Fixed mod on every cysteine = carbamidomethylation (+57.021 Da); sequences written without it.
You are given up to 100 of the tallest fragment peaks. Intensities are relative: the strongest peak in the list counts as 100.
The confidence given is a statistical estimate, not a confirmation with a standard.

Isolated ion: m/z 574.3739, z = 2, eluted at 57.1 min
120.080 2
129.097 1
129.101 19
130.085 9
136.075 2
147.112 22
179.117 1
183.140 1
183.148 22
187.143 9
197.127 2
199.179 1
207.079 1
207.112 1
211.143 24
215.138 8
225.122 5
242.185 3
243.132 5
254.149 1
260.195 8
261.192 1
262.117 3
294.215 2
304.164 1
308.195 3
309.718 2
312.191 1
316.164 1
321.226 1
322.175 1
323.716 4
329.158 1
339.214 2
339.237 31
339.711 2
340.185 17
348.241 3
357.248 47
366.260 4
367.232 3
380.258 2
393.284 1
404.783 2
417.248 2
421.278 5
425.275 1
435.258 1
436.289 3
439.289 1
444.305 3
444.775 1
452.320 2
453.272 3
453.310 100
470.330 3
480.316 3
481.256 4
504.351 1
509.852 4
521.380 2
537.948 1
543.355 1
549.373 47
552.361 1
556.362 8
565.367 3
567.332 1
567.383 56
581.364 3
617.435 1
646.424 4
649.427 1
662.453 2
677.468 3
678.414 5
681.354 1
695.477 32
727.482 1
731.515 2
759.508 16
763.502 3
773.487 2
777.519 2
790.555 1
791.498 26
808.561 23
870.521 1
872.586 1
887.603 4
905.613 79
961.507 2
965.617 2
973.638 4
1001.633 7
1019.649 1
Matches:
  [+27.9949]-TLPLKPLPLK - tentative, 55%
  T[+27.9949]LPLKPLPLK - speculative, 35%
Marked peaks, taking the likeliest candidate:
* 147.112 = y1
* 260.195 = y2
* 357.248 = y3
* 470.330 = y4
* 567.383 = y5
* 695.477 = y6
* 348.241 = y6(2+)
* 808.561 = y7
* 404.783 = y7(2+)
* 905.613 = y8
* 453.310 = y8(2+)
* 509.852 = y9(2+)
* 243.132 = b2
* 340.185 = b3
* 453.272 = b4
* 581.364 = b5
* 678.414 = b6
* 339.711 = b6(2+)
* 791.498 = b7
* 444.775 = b8(2+)
* 1001.633 = b9
* 129.101 = y1-H2O
* 130.085 = y1-NH3
* 242.185 = y2-H2O
* 339.237 = y3-H2O
* 452.320 = y4-H2O
* 225.122 = b2-H2O
* 322.175 = b3-H2O
* 435.258 = b4-H2O
* 773.487 = b7-H2O
* 215.138 = a2
* 312.191 = a3
* 425.275 = a4
* 763.502 = a7
* 973.638 = a9
* 565.367 = p-H2O(2+)
* 183.148 = int. LP-CO
* 211.143 = int. LP
* 308.195 = int. PLP
* 421.278 = int. PLPL
* 436.289 = int. PLKP
* 549.373 = int. PLKPL
* 646.424 = int. PLKPLP

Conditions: Protease used: trypsin. The spectra come from Orbitrap Fusion Lumos, and fragmentation was by HCD.